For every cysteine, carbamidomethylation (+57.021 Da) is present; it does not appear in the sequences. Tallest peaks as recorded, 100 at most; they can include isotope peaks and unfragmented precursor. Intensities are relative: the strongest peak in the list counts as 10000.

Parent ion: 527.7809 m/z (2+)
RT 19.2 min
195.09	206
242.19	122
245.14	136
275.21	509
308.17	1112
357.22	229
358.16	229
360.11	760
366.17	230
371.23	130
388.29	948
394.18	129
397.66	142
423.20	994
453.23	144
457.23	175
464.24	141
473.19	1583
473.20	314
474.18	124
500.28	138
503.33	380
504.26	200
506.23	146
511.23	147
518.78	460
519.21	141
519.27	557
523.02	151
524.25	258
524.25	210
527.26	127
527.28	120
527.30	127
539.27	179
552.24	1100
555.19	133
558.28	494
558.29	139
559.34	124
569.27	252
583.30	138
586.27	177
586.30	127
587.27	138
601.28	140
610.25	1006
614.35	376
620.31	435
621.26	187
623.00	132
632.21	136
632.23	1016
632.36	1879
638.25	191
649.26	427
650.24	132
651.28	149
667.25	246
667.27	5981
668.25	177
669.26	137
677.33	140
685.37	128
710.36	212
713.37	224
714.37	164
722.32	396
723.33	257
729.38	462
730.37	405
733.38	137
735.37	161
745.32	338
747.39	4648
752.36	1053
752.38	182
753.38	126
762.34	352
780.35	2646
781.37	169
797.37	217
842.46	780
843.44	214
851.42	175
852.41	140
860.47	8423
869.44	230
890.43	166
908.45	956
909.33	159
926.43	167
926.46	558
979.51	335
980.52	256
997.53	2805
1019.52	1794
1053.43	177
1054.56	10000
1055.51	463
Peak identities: 1054.56 (parent); 860.47 (y7); 667.27 (b6); 747.39 (y6); 997.53 (y8); 780.35 (b7); 632.36 (y5); 473.19 (int. IDED); 308.17 (b3); 552.24 (b5); 752.36 (a7); 423.20 (b4); 908.45 (b8); 388.29 (y3); 842.46 (y7-H2O); 360.11 (int. DED); 519.27 (parent-H2O(2+) isotope); 275.21 (y2); 729.38 (y6-H2O); 518.78 (parent-H2O(2+)); 649.26 (b6-H2O); 614.35 (y5-H2O); 762.34 (b7-H2O); 979.51 (y8-H2O); 524.25 (a5); 980.52 (y8-H2O isotope); 366.17 (int. HID); 843.44 (y7-NH3); 890.43 (b8-H2O)
Peptide call: GHIDEDLKK
How sure: near certain
Chemical formula: C45H75N13O16; Theoretical neutral mass: 1053.5455 Da; Mass error: +1.7 ppm; Intensity explained: 74%; Cleavages seen: 8 of 8; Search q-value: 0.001; Neutral mass: 1053.547 Da; Specificity: one end was not made by the enzyme; Residues the ladder does not order: none

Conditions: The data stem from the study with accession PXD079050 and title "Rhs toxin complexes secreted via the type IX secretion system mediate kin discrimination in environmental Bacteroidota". Sample organism: Chryseobacterium nematophagum. Sample details: material: culture supernatant (secreted proteins); time: overnight culture; extract: TCA precipitation. The digesting enzyme was trypsin. The mass spectrometer used for acquisition was timsTOF HT.